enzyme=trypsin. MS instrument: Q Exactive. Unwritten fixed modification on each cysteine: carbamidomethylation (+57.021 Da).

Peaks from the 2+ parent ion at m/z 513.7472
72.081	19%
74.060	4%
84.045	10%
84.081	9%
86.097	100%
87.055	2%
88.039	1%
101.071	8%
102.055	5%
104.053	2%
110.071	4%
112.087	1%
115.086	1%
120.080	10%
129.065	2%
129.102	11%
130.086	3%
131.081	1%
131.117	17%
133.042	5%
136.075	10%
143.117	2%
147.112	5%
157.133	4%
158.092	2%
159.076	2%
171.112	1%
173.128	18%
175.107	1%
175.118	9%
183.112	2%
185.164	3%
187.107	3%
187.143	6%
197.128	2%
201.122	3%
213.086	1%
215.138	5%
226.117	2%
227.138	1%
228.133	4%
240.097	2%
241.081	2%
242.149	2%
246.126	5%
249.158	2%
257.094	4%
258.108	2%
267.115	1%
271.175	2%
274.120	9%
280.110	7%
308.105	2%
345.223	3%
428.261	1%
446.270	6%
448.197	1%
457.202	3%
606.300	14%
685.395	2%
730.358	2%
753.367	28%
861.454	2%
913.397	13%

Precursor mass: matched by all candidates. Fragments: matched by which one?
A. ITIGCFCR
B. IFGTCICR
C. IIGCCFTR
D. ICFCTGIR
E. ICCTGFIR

D (ICFCTGIR).

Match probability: 0.99
Interpreted peaks:
74.060  imm(T)
86.097  imm(L/I)
112.087  imm(R-NH3)
120.080  imm(F)
131.081  internal TG-CO
133.042  imm(C(cam))
143.117  internal GI-CO
158.092  y1-NH3
159.076  internal TG
171.112  internal GI
175.118  y1
246.126  a2
271.175  y2-NH3
274.120  b2
280.110  internal CF-CO
308.105  internal CF
345.223  y3
428.261  y4-H2O
446.270  y4
448.197  y7-H2O²⁺
457.202  y7²⁺
606.300  y5
753.367  y6
913.397  y7